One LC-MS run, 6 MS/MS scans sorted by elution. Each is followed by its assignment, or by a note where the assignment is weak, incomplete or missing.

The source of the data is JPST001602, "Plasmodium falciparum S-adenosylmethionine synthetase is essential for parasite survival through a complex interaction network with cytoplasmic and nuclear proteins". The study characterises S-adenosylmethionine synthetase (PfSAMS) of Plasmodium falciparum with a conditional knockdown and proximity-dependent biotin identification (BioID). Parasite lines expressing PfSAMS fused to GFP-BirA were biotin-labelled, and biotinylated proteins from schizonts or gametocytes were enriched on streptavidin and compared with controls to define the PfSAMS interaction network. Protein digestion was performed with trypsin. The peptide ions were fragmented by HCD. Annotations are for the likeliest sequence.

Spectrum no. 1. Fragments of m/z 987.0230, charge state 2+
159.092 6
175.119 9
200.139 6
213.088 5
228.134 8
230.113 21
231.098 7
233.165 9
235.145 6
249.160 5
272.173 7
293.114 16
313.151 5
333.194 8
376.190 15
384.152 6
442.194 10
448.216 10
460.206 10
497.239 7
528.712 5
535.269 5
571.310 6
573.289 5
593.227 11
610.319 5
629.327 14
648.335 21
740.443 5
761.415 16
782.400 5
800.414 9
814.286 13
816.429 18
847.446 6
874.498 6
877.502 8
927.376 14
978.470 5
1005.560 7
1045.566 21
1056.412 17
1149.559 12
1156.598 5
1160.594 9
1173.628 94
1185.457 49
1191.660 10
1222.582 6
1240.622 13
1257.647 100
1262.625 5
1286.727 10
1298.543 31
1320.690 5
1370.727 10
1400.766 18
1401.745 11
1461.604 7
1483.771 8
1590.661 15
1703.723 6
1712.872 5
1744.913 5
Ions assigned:
816.429  y8
1173.628  y11 +PFI
1286.727  y12 +L
1400.766  y13 +N
230.113  b2 +TQ
460.206  b4 +TE
573.289  b5 +I
800.414  b7 +NL
1156.598  y11-NH3
213.088  b2-NH3
313.151  b3-H2O
442.194  b4-H2O
782.400  b7-H2O
1712.872  b16-NH3
Proposed sequence: TQTEINLPFITANQTGPK (confidence 90%)
Modified residues: none
Theoretical neutral mass: 1972.0266 Da
Intensity explained: 26%
Cleavages seen: 6 of 17
Probably mixed in: SEEHSDEIEEIYELPDGNLITVGSER/3 at m/z 987.46, with y1 175.119, y4 448.216, y6 648.335, y7 761.415, b7 814.286, y8 874.498, b8 927.376, y10 1045.566, b9 1056.412, y11 1160.594, b10 1185.457, y12 1257.647, b11 1298.543, y13 1370.727, b12 1461.604, b14 1703.723

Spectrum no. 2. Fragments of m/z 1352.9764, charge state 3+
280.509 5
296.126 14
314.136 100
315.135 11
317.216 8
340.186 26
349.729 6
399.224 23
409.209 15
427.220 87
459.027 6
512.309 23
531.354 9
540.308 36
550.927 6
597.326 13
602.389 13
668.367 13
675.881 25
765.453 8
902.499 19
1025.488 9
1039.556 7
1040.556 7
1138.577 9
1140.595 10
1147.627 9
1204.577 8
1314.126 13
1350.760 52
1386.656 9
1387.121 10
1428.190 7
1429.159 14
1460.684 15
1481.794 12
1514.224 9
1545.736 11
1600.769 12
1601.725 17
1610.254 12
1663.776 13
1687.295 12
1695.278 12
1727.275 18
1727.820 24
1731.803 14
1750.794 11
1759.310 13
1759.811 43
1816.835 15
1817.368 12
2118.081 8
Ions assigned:
317.216  y3 +LGK
531.354  y5 +TL
602.389  y6 +A
765.453  y7 +Y
1350.760  y12
675.881  y12++
1481.794  y13 +M
1386.656  y24++
1695.278  y30++
1759.310  y32++ +GA
314.136  b3 +SPE
427.220  b4 +L
540.308  b5 +I
597.326  b6 +G
668.367  b7 +A
1025.488  b11
1138.577  b12 +I
1750.794  y32-NH3++
296.126  b3-H2O
409.209  b4-H2O
399.224  a4
512.309  a5
340.186  PEL internal
1759.811  y32++ isotope
Proposed sequence: SPELIGAGDQGIM[+15.9949]FGYATDETENYMPLTHHYATLLGK (confidence 90%)
Modified residues: oxidation on M13
Theoretical neutral mass: 4055.8921 Da
Intensity explained: 64%
Cleavages seen: 14 of 36

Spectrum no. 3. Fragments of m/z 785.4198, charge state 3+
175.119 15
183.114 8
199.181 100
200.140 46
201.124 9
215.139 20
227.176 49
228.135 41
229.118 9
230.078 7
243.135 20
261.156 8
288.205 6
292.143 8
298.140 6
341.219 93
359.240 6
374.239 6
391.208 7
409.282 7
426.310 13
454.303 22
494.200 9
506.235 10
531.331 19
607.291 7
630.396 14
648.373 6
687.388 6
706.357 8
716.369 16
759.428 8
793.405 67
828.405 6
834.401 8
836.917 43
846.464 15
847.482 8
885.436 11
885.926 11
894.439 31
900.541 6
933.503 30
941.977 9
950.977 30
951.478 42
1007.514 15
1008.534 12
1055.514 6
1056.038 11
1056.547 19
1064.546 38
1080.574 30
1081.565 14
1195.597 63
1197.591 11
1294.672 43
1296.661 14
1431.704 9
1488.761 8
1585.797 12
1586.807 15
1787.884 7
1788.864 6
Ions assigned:
175.119  y1 +R
288.205  y2 +L
1294.672  y11
950.977  y17++
1007.514  y18++ +I
228.135  b2 +IN
341.219  b3 +I
454.303  b4 +I
941.977  y17-H2O++
1081.565  b20-H2O++
200.140  a2
426.310  a4
292.143  PGH internal
391.208  PGHV internal
506.235  PGHVD internal
951.478  y17++ isotope
Proposed sequence: INIIDTPGHVDFTAEVEKSLR (confidence 80%)

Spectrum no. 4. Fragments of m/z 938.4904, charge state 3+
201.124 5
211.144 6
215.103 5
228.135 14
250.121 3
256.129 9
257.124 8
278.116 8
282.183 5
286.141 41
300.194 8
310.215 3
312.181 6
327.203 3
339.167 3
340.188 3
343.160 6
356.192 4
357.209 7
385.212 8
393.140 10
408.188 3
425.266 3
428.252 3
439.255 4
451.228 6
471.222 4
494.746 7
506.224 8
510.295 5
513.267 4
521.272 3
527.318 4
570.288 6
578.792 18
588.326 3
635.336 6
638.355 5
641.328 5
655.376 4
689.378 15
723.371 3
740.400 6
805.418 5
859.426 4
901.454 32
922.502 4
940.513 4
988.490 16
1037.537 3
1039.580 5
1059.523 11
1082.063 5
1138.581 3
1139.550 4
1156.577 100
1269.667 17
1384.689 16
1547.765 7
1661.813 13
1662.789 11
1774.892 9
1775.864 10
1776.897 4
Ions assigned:
312.181  y2 +HR
425.266  y3 +I
588.326  y4 +Y
689.378  y5 +T
901.454  y7 +PD
451.228  y7++
988.490  y8 +S
494.746  y8++
1059.523  y9 +A
1156.577  y10 +P
578.792  y10++
1269.667  y11 +L
635.336  y11++
1384.689  y12 +D
1547.765  y13 +Y
1661.813  y14 +N
1774.892  y15 +I
1037.537  y18++ +SLV
286.141  b3 +GID
385.212  b4 +V
513.267  b5 +Q
641.328  b6 +Q
740.400  b7 +V
940.513  b9 +SL
1039.580  b10 +V
1138.581  y10-H2O
1139.550  y10-NH3
570.288  y10-NH3++
723.371  b7-NH3
922.502  b9-H2O
201.124  SL internal
211.144  LP internal
215.103  DV internal
228.135  VQ internal
250.121  NY-CO internal
256.129  PAS internal
257.124  QQ internal
278.116  NY internal
282.183  LPA internal
300.194  VSL internal
327.203  VIN internal
343.160  DVQ internal
356.192  VQQ internal
393.140  NYD internal
428.252  QVSL internal
471.222  DVQQ internal
506.224  INYD internal
Proposed sequence: GIDVQQVSLVINYDLPASPDTYIHR (confidence 99%)
Modified residues: none
Theoretical neutral mass: 2812.4396 Da
Intensity explained: 86%
Cleavages seen: 19 of 24

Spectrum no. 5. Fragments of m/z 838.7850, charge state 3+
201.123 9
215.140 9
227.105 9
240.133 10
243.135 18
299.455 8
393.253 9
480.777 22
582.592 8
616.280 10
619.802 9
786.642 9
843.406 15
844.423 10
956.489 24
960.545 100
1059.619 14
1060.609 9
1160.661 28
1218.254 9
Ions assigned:
393.253  y3 +FVK
960.545  y8
480.777  y8++
1059.619  y9 +V
1160.661  y10 +T
243.135  b2 +LE
843.406  b7
956.489  b8 +L
619.802  b11-NH3++
215.140  a2
201.123  VT internal
227.105  PE internal
Proposed sequence: LEEKDDILNQGVTVPEILDFVK (confidence 90%)
Modified residues: none
Theoretical neutral mass: 2513.3265 Da
Intensity explained: 79%
Cleavages seen: 7 of 21

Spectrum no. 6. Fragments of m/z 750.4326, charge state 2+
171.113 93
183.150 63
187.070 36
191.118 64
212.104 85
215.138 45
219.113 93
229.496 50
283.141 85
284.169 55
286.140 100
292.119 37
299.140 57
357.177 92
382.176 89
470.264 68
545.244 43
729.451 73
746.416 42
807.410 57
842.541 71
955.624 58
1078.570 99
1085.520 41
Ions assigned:
729.451  y6
842.541  y7 +I
955.624  y8 +I
219.113  b2 +AF
382.176  b3 +Y
545.244  b4 +Y
191.118  a2
357.177  LNE internal
470.264  ILNE internal
Proposed sequence: AFYYIILNEILK (confidence 90%)
Modified residues: none
Theoretical neutral mass: 1498.8436 Da
Intensity explained: 41%
Cleavages seen: 5 of 11